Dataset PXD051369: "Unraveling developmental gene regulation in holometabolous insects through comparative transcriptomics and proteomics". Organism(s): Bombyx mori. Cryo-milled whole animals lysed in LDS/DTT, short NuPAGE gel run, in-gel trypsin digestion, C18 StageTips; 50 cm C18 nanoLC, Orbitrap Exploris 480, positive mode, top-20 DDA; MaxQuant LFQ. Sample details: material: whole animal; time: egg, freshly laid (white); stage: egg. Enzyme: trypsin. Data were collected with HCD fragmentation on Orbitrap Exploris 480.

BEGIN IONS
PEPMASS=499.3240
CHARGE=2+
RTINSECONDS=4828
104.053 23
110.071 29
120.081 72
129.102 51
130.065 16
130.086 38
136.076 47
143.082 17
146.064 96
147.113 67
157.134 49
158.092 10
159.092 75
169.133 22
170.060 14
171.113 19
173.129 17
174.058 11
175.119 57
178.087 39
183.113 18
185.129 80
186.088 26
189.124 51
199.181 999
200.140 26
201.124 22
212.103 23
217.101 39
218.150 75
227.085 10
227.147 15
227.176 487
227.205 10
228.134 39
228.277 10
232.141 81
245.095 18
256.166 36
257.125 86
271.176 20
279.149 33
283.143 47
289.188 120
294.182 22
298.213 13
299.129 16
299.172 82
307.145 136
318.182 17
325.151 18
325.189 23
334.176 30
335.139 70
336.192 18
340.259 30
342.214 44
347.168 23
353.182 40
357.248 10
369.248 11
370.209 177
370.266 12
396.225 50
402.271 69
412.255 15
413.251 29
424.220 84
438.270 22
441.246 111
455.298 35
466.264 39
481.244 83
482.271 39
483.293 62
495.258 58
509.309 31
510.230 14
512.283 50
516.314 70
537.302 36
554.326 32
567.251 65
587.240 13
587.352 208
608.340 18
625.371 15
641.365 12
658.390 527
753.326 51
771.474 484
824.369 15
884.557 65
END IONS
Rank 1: LLIAANLAAK
Confidence: 99%
Other contenders: none
Elemental formula: C46H84N12O12
Calculated monoisotopic mass: 996.6332 Da
Error: +0.3 ppm
Explained intensity: 63%
Backbone bonds with an ion: 9 of 9
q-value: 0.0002
Order taken from the database: none
Ion assignments: 129.102 -> y1-H2O; 130.086 -> y1-NH3; 143.082 -> int(AA); 147.113 -> y1; 157.134 -> int(IA-CO); 158.092 -> int(AN-CO); 185.129 -> int(IA); 186.088 -> int(AN); 199.181 -> a2; 200.140 -> y2-H2O; 201.124 -> y2-NH3; 218.150 -> y2; 227.176 -> b2; 228.134 -> int(NL); 256.166 -> int(IAA); 257.125 -> int(AAN); 271.176 -> y3-H2O; 289.188 -> y3; 294.182 -> y6^2+; 298.213 -> int(LIA); 299.172 -> int(ANL); 340.259 -> b3; 369.248 -> int(LIAA); 370.209 -> int(IAAN); 402.271 -> y4; 516.314 -> y5; 587.352 -> y6; 641.365 -> y7-NH3; 658.390 -> y7; 771.474 -> y8; 884.557 -> y9